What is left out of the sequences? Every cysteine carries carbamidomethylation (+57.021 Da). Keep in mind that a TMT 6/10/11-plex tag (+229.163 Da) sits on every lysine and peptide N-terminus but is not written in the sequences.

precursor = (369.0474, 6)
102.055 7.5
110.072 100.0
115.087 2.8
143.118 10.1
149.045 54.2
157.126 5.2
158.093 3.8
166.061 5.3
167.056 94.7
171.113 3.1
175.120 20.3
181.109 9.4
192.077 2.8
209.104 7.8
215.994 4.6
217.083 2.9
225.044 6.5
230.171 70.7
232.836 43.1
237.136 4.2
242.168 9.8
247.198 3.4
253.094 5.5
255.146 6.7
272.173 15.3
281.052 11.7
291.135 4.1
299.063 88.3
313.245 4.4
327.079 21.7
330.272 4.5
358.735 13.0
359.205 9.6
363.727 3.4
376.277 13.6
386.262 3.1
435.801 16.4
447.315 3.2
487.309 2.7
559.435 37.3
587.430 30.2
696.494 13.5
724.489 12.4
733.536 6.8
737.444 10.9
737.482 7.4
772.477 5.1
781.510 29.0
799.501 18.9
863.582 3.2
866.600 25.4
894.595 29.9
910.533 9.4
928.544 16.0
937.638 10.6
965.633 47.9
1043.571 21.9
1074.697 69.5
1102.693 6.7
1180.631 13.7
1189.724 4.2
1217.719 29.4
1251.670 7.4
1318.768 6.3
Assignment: KHGLAHDEM[Oxidation]KSPR
Probability: 99%
Theoretical neutral mass: 2208.2406 Da; Matched intensity: 58%; Bonds covered: 11 of 12; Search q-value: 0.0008; From protein: Thyroid hormone receptor-associated protein 3 (THRAP3, Q9Y2W1); Protein positions: 688-700
What each peak is: {"102.055": "E immonium", "110.072": "H immonium", "158.093": "y1-NH3", "175.120": "y1", "230.171": "cleaved tag", "242.168": "b2^3", "255.146": "y2-NH3", "272.173": "y2", "358.735": "y4^2", "359.205": "y3", "559.435": "a1", "587.430": "b1", "696.494": "a2", "724.489": "b2", "781.510": "b3", "799.501": "y5-CH4SO", "866.600": "a4", "894.595": "b4", "928.544": "y6-CH4SO", "937.638": "a5", "965.633": "b5", "1043.571": "y7-CH4SO", "1074.697": "a6", "1102.693": "b6", "1180.631": "y8-CH4SO", "1189.724": "a7", "1217.719": "b7", "1251.670": "y9-CH4SO"}

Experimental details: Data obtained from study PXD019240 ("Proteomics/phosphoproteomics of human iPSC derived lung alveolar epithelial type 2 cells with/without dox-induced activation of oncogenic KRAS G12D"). The material is from Homo sapiens. Peptides were generated by digestion with trypsin. Mass spectrometer used: Q Exactive HF-X. Fragments with a clear isotope pattern were recalculated as singly charged ions.